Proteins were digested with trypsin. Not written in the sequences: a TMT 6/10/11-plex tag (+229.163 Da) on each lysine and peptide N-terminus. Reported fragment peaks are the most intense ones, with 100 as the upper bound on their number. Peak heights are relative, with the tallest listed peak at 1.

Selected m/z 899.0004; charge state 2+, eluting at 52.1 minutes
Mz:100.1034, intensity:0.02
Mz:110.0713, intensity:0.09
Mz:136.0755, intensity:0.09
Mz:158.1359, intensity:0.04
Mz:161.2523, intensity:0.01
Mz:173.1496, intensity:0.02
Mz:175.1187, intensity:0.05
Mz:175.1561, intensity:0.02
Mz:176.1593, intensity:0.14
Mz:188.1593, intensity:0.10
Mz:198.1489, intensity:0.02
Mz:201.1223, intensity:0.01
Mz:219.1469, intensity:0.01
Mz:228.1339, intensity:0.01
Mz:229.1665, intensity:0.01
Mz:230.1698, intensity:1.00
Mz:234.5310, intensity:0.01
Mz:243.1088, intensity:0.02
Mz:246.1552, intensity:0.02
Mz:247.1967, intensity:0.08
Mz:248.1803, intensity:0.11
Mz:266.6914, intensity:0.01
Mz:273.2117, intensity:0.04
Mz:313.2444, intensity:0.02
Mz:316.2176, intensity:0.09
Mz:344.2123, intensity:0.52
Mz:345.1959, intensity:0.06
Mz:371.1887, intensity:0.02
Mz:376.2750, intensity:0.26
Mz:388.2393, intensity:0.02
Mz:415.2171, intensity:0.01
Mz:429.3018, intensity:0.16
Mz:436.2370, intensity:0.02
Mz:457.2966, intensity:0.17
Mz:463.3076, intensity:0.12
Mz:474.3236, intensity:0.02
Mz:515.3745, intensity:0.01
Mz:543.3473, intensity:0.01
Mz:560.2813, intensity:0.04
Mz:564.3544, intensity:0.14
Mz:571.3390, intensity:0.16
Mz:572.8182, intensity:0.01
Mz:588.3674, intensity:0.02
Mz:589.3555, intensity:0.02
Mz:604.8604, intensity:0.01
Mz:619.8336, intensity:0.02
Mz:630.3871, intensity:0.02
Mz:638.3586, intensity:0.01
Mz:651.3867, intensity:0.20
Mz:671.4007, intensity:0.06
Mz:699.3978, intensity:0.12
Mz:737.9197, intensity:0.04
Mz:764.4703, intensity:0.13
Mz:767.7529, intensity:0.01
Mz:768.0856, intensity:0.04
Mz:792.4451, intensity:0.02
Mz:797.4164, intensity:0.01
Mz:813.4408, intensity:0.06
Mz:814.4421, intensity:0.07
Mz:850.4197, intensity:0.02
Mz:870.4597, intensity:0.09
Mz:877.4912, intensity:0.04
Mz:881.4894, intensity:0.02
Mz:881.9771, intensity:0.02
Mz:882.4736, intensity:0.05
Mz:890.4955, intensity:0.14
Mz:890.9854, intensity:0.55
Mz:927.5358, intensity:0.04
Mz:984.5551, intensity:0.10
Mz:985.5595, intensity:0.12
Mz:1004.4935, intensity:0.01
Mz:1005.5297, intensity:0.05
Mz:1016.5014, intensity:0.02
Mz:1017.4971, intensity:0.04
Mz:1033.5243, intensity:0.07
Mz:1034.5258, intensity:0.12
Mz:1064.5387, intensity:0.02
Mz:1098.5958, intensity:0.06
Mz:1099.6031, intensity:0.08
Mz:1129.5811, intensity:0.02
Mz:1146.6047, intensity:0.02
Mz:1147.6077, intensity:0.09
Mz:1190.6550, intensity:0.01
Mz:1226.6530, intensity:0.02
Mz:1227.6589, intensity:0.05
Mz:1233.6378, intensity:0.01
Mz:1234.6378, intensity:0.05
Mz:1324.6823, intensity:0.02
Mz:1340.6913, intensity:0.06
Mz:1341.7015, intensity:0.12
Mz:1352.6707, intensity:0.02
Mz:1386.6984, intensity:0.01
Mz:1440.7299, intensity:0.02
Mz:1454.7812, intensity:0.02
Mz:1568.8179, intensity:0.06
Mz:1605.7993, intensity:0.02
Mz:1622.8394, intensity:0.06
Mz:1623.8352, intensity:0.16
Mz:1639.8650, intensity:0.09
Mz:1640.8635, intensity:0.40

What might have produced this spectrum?
NINQNGYLSTSK
Match confidence: 99%

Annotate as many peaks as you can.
[(230.1698, "tag ion"), (344.2123, "b1"), (376.2750, "y1"), (651.3867, "y4"), (457.2966, "b2"), (571.3390, "b3"), (429.3018, "a2"), (564.3544, "y3"), (764.4703, "y5"), (463.3076, "y2"), (699.3978, "b4"), (984.5551, "y7"), (136.0755, "imm Y"), (870.4597, "b6"), (316.2176, "a1"), (1099.6031, "y8 isotope"), (1033.5243, "b7"), (813.4408, "b5"), (1340.6913, "y10"), (671.4007, "a4"), (1098.5958, "y8"), (1005.5297, "a7"), (927.5358, "y6"), (1226.6530, "y9"), (1146.6047, "b8"), (1129.5811, "b8-NH3"), (1016.5014, "b7-NH3"), (543.3473, "a3"), (1233.6378, "b9")]

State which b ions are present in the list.
b1, b2, b3, b4, b5, b6, b7, b8 and b9.

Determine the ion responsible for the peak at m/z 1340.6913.
The annotation at m/z 1340.6913 is y10, which stands for the last 10 residues (NQNGYLSTSK), charge 1+.

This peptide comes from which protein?
Dolichyl-phosphate-mannose--protein mannosyltransferase, putative (PF3D7_1010700, Q8IJT8), residues 154 to 165.

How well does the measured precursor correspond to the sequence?
theoretical_mz=898.9990; error=+1.6 ppm.